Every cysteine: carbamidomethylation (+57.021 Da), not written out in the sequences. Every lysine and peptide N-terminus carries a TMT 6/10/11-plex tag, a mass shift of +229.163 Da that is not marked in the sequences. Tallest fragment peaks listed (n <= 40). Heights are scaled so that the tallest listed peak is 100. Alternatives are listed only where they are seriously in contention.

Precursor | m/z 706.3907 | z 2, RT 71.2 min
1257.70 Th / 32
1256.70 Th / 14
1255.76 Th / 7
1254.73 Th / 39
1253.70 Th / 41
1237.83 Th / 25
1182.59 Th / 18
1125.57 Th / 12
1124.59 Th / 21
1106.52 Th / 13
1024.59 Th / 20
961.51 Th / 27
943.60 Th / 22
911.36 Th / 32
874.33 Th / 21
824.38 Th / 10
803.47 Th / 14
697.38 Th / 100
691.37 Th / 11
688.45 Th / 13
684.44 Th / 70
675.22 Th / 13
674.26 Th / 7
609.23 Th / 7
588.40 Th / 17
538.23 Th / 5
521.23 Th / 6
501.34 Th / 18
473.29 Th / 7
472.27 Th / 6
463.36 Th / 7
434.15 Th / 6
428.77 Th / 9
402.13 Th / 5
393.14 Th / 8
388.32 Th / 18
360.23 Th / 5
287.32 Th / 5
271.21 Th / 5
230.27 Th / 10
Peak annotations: y4 (538.23); y5 +A (609.23); y7 +NT (824.38); y8 +S (911.36); y9 +I (1024.59); y10 +T (1125.57); b1 +G (287.32); b2 +T (388.32); b3 +I (501.34); b4 +S (588.40); b6 +NT (803.47); b8 +AS (961.51); b9 +Y (1124.59); b10 +L (1237.83); y2-NH3 (271.21); y3-NH3 (434.15); y4-NH3 (521.23); b5-H2O (684.44); b8-H2O (943.60); b9-H2O (1106.52); a2 (360.23); a3 (473.29); precursor-H2O 2+ (697.38)
Proposed peptide: GTISNTASYLR
Est. probability: 99%
Runners-up: none close
Mods: only the fixed ones
Formula: C58[13C]4H103N16[15N]O20
Monoisotopic mass: 1410.7670 Da
Mass error: -0.1 ppm
Backbone bonds with an ion: 9 of 10
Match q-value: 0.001
Order taken from the database: N5-T6

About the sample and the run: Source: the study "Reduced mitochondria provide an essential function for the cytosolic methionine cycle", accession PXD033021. Species sampled: Paratrimastix pyriformis. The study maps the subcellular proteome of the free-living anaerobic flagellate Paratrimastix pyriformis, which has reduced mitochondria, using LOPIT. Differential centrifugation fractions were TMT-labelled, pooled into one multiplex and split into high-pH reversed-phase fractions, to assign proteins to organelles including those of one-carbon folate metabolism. Recorded for this sample: material: cells; tmt channels: differential centrifugation subcellular fractions (LOPIT). Digestion protease: trypsin. Setup: Orbitrap Fusion, CID. Fragments were measured at unit resolution, so match them within 0.5 m/z.